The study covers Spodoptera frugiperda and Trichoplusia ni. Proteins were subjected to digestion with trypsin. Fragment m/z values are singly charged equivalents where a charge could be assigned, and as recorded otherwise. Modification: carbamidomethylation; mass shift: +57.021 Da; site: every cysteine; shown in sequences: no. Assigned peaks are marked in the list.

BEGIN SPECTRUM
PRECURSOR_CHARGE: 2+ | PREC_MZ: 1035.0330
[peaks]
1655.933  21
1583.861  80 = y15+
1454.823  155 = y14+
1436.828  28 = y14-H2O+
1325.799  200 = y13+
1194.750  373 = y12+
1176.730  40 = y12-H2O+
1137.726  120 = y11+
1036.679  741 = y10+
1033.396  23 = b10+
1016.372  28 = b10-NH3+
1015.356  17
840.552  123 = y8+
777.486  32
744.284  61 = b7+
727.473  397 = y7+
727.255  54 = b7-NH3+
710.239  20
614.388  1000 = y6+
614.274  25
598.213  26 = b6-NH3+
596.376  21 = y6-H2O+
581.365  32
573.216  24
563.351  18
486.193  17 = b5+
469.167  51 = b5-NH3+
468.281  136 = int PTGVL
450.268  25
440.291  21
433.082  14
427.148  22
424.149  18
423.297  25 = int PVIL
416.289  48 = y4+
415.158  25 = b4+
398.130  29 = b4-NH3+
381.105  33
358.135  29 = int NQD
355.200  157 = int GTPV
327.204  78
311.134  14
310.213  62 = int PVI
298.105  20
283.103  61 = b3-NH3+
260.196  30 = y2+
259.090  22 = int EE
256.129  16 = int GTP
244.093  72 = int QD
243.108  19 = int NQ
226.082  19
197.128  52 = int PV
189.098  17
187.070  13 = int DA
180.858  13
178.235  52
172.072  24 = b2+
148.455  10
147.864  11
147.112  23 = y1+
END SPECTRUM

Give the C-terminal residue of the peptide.
K (lysine).

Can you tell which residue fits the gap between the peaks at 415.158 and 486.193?
It works out to 71.035, which fits alanine (A) (residue mass 71.037).

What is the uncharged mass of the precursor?
A neutral mass of 2068.051 Da follows from (m/z − 1.00728) × 2.

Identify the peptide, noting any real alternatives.
GNQDAEEMGTPVILPTGVLK, 0.99

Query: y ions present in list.
y1, y2, y4, y6, y7, y8, y10, y11, y12, y13, y14 and y15.